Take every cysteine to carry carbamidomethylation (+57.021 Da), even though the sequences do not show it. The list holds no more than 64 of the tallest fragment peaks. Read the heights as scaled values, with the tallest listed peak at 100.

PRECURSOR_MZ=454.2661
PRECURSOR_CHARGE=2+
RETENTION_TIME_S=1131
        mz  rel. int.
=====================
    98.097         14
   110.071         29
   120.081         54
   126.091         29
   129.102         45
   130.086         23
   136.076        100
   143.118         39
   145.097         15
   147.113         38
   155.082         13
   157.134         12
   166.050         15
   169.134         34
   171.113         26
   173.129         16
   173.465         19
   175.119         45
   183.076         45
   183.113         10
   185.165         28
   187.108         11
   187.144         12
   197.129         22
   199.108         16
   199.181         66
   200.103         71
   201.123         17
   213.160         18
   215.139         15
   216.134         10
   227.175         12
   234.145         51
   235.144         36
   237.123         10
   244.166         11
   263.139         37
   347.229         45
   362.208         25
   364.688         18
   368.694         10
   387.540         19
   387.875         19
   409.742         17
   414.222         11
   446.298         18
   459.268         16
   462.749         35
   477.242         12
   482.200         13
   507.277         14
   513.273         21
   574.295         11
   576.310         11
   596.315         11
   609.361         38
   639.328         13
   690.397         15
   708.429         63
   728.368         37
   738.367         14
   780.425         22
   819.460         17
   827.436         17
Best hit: AQVYVLSK
Assignment confidence: confident, 99%
Theoretical neutral mass: 906.5175 Da; Precursor mass error: +0.2 ppm; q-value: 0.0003; Precursor neutral mass: 906.518 Da; Order taken from the database: A1-Q2
Identified fragments:
y1+: 147.113
y2+: 234.145
y3+: 347.229
y4+: 446.298
y5+: 609.361
y6+: 708.429
b2+: 200.103
y1-H2O+: 129.102
y1-NH3+: 130.086
y2-H2O+: 216.134
y4-NH3++: 215.139
y7-NH3+: 819.460
y7-H2O++: 409.742
b2-NH3+: 183.076
int(VYV): 362.208
Imm-Y: 136.076

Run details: The sample: organism: mouse gut microbiome with Escherichia coli spike-in; material: feces peptides spiked with E. coli peptides; treatment: 13C-labeled E. coli peptide spike-in; dose: 2 atom% 13C. Protease used: trypsin. Instrument used: Orbitrap Fusion. Fragmentation used: HCD.